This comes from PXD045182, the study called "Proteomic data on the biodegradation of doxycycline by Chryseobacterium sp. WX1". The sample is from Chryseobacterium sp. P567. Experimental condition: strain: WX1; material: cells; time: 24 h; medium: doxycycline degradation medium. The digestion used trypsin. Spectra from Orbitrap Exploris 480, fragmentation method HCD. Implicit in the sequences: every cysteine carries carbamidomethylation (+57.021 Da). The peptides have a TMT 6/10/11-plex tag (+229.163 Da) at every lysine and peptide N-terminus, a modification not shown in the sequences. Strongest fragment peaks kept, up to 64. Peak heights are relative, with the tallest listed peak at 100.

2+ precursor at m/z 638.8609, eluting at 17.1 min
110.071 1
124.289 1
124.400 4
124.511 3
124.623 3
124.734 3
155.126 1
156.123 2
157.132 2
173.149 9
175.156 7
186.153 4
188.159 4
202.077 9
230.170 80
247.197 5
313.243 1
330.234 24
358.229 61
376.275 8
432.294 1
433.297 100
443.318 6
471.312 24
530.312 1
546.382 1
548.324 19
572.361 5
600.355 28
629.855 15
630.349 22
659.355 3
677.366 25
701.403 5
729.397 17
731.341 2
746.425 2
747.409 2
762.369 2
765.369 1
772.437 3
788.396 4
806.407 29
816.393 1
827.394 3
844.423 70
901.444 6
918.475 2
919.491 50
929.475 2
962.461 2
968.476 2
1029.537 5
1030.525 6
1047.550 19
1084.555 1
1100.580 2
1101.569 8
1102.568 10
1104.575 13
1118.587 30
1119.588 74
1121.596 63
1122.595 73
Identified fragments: 376.275 = y1, 433.297 = y2, 548.324 = y3, 677.366 = y4, 806.407 = y5, 919.491 = y6, 358.229 = b1, 471.312 = b2, 600.355 = b3, 729.397 = b4, 844.423 = b5, 901.444 = b6, 530.312 = y3-H2O, 659.355 = y4-H2O, 788.396 = y5-H2O, 827.394 = b5-NH3, 330.234 = a1, 443.318 = a2, 572.361 = a3, 701.403 = a4, 629.855 = parent-H2O^2, 630.349 = parent-NH3^2, 230.170 = tag ion
Ranking:
1) QLEEDGK [99%]
Modified residues: only the fixed ones; Chemical formula: C49[13C]8H95N11[15N]2O19; Calculated monoisotopic mass: 1275.7076 Da; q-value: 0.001; From protein: Crp/Fnr family transcriptional regulator (EU348_08715, A0A411DLK3); Measured neutral mass: 1275.707 Da